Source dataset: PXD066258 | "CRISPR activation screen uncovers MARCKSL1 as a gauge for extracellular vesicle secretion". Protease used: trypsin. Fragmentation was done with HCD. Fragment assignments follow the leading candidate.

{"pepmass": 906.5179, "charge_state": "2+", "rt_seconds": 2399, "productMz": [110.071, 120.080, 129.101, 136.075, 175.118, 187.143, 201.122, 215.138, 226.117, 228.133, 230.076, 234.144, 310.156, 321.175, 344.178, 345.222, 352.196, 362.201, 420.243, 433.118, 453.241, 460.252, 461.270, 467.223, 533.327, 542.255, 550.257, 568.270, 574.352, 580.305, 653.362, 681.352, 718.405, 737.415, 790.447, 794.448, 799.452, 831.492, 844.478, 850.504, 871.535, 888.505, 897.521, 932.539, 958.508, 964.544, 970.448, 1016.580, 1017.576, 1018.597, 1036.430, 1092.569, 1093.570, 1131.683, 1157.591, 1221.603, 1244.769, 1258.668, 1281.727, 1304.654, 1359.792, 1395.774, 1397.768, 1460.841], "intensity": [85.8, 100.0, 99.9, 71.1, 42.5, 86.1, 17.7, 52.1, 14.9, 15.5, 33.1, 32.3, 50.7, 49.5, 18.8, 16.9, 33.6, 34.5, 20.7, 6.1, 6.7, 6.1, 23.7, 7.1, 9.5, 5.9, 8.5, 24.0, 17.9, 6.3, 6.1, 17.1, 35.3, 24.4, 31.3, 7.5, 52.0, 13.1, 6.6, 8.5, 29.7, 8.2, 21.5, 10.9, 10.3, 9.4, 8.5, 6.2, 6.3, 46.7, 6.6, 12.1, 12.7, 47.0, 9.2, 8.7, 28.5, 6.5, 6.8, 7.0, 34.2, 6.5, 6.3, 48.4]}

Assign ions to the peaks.
110.071 = Imm-H, 120.080 = Imm-F, 175.118 = y1+, 187.143 = a2+, 215.138 = b2+, 345.222 = y3+, 352.196 = b3+, 453.241 = b4+, 460.252 = y4+, 467.223 = internal-LHTD, 550.257 = b5-H2O+, 568.270 = b5+, 653.362 = a6+, 681.352 = b6+, 790.447 = y14-H2O++, 799.452 = y14++, 871.535 = y8+, 897.521 = precursor-H2O++, 1018.597 = y9+, 1131.683 = y10+, 1244.769 = y11+, 1359.792 = y12+, 1460.841 = y13+

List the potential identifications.
TLHTDILFGLIKDVAR
P(correct): 99%

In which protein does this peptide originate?
Pre-mRNA-splicing factor ATP-dependent RNA helicase DHX16 (DHX16, O60231), residues 526 to 541.

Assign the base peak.
The m/z 120.080 peak is Imm-F, meaning the immonium ion of phenylalanine.